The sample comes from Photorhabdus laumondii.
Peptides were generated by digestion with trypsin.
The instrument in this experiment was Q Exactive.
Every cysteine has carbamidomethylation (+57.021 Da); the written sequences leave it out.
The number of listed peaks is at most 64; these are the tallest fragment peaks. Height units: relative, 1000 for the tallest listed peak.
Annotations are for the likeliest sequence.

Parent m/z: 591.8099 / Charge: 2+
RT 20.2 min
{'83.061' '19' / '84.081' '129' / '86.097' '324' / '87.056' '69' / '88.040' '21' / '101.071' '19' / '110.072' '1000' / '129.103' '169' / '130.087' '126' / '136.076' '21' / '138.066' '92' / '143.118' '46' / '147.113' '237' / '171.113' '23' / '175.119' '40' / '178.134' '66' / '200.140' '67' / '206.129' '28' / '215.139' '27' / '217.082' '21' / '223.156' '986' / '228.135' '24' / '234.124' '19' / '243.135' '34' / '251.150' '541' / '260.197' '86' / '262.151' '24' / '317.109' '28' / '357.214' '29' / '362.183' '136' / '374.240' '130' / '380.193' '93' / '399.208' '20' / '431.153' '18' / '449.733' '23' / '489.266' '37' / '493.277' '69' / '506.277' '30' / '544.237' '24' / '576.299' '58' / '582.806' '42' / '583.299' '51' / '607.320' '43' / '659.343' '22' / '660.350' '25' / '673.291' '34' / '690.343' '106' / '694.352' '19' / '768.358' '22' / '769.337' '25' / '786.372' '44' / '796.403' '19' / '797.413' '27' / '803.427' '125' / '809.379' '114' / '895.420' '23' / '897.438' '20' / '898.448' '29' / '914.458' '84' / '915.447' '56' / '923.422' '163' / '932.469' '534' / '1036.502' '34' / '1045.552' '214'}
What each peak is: y1 +K = 147.11 | y2 +L = 260.20 | y3 +N = 374.24 | y4 +D = 489.27 | y5 +S = 576.30 | y6 +N = 690.34 | y7 +I = 803.43 | y8 +E = 932.47 | y9 +I = 1045.55 | b2 +HI = 251.15 | b3 +E = 380.19 | b4 +I = 493.28 | b5 +N = 607.32 | b6 +S = 694.35 | b7 +D = 809.38 | b8 +N = 923.42 | b9 +L = 1036.50 | y1-H2O = 129.10 | y1-NH3 = 130.09 | y3-NH3 = 357.21 | y8-H2O = 914.46 | y8-NH3 = 915.45 | b3-H2O = 362.18 | a2 = 223.16 | a8 = 895.42 | precursor-H2O^2 = 582.81 | precursor-NH3^2 = 583.30 | int(IN-CO) = 200.14 | int(IE-CO) = 215.14 | int(IN) = 228.14 | int(IE) = 243.14 | int(NSD) = 317.11 | int(NSDN) = 431.15 | immonium K-NH3 = 84.08 | immonium L/I = 86.10 | immonium N = 87.06 | immonium D = 88.04 | immonium H = 110.07
Sequence: HIEINSDNLK
Confidence: 0.99
Modified residues: none
Molecular formula: C50H83N15O18
Theoretical neutral mass: 1181.6041 Da
Error: +1.0 ppm
Explained intensity: 89%
Cleavages seen: 9 of 9
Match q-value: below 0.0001
Protein match: Lon protease (lon, A0A6L9JIZ3)
Stretches of unproven order: none